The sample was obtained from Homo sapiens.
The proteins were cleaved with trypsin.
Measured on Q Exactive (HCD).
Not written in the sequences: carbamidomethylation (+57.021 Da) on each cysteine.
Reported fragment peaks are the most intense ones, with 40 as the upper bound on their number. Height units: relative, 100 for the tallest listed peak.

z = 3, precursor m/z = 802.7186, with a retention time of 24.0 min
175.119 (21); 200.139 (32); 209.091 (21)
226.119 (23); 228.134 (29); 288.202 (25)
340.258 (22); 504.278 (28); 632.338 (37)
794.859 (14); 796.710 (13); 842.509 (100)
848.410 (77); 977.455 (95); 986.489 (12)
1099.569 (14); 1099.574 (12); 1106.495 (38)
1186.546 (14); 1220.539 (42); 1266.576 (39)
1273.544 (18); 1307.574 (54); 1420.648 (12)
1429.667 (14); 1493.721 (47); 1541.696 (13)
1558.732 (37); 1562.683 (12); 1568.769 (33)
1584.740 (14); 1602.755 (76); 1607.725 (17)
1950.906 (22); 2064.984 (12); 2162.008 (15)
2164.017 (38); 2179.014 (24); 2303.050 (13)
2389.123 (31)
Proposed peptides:
* NKDASKN[Deamidated]LNLSNEETDQSEIR (prob. 45%)
* NKDASKNLN[Deamidated]LSNEETDQSEIR (prob. 30%)
What each peak is (best match):
175.119 (21) y1; 200.139 (32) internal LN-CO; 209.091 (21) unassigned
226.119 (23) b2-NH3; 228.134 (29) internal LN; 288.202 (25) y2
340.258 (22) unassigned; 504.278 (28) y4; 632.338 (37) y5
794.859 (14) unassigned; 796.710 (13) precursor-H2O^3+; 842.509 (100) unassigned
848.410 (77) y7; 977.455 (95) y8; 986.489 (12) b9
1099.569 (14) unassigned; 1099.574 (12) b10; 1106.495 (38) y9
1186.546 (14) unassigned; 1220.539 (42) y10; 1266.576 (39) unassigned
1273.544 (18) unassigned; 1307.574 (54) y11; 1420.648 (12) y12
1429.667 (14) unassigned; 1493.721 (47) unassigned; 1541.696 (13) b14-NH3
1558.732 (37) b14; 1562.683 (12) unassigned; 1568.769 (33) unassigned
1584.740 (14) unassigned; 1602.755 (76) unassigned; 1607.725 (17) unassigned
1950.906 (22) unassigned; 2064.984 (12) unassigned; 2162.008 (15) unassigned
2164.017 (38) y19; 2179.014 (24) unassigned; 2303.050 (13) unassigned
2389.123 (31) unassigned